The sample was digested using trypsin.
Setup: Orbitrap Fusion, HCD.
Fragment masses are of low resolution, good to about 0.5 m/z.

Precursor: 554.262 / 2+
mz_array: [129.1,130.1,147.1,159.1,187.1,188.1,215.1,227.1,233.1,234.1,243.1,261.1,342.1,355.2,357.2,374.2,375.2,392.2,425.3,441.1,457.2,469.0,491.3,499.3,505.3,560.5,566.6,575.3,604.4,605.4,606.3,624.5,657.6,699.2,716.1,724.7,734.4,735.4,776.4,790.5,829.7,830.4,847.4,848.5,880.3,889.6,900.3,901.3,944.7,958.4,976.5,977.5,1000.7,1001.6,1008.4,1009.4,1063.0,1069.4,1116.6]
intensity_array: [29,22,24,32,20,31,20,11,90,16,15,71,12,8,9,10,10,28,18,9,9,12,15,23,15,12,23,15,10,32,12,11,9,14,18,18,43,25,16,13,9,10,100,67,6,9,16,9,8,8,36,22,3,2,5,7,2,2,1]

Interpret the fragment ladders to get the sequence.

A neutral mass of 1106.509 Da follows from the precursor at m/z 554.262 with charge 2+.

Take water plus a proton (19.018) as the start and read the y series from the C-terminus:
y1 147.1: +128.1 = K/Q
y3 392.2: +245.1 = possibly M + N
y4 491.3: +99.1 = V
y5 605.4: +114.1 = N
y6 734.4: +129.0 = E
y7 847.4: +113.0 = L/I
y8 976.5: +129.1 = E
Step from the last y ion to MH+: 131.0 = M

In the b series, reading runs from the N-terminus and begins at a proton (1.007):
b2 261.1: +260.1 = possibly E + M, or F + L/I, or L/I + M(+15.99), or P + Y
b3 374.2: +113.1 = L/I

Combined: MELENV[245.1 Da](K/Q). These steps give only the mass of each gap. Read L as L or I.

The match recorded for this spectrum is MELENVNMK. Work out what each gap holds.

- NM: calculated 245.083, observed 245.1
Calculated mass 1106.510 Da; observed 1106.509 Da.

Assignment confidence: confident, 99%
Assignments:
  847.4 y7
  233.1 a2
  261.1 b2
  848.5 y7+i
  734.4 y6
  976.5 y8
  605.4 y5
  129.1 y1-18
  392.2 y3
  735.4 y6+i
  147.1 y1
  977.5 y8+i
  491.3 y4
  243.1 b2-18
  699.2 b6-17
  606.3 y5+i
  375.2 y3-17
  830.4 b7 or y7-17
  374.2 b3
  958.4 y8-18